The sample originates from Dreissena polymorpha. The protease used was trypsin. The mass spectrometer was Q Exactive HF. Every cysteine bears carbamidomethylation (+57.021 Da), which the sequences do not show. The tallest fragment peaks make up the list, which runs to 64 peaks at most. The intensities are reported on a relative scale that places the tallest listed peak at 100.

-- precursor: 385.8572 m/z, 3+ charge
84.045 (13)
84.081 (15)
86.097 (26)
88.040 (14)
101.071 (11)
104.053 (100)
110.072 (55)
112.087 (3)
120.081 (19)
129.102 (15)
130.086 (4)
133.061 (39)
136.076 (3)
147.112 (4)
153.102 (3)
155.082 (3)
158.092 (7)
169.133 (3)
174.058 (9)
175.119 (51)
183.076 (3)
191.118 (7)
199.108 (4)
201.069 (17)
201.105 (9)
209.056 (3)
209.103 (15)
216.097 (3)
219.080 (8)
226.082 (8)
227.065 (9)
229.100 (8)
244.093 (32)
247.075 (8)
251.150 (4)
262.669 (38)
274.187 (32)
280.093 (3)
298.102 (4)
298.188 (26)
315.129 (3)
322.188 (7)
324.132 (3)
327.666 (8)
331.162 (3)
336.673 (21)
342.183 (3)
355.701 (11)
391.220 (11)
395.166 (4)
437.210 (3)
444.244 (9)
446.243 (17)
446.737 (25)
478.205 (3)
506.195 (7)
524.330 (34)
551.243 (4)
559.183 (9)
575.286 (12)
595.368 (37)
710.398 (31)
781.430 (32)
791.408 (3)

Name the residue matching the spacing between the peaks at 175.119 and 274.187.
A residue mass of 99.068, that of valine (V), matches the observed gap of 99.068.

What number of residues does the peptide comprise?
Residues: 10.

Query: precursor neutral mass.
Multiplying (m/z − 1.00728) by 3 gives a neutral mass of 1154.550 Da.

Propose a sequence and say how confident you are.
MDQADAHIVR, probability 99%

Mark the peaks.
ion	m/z
immonium Q-NH3	84.05
immonium L/I	86.10
immonium D	88.04
immonium Q	101.07
immonium M	104.05
immonium H	110.07
immonium R-NH3	112.09
y1-NH3	158.09
y1	175.12
int(AH)	209.10
int(DQ-CO)	216.10
a2	219.08
int(DQ)	244.09
b2	247.08
int(HI)	251.15
y4^2	262.67
y2	274.19
y5^2	298.19
int(DQA)	315.13
int(AHI)	322.19
int(DAH)	324.13
y6^2	355.70
y7^2	391.22
int(ADAH)	395.17
y8-H2O^2	446.24
y8-NH3^2	446.74
y4	524.33
y5	595.37
y6	710.40
y7	781.43

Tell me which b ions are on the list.
b2.

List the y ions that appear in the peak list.
y1, y2, y4, y5, y6 and y7.

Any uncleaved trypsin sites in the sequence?
No, none.

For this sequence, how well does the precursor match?
The computed m/z is 385.8574; the error is therefore -0.4 ppm.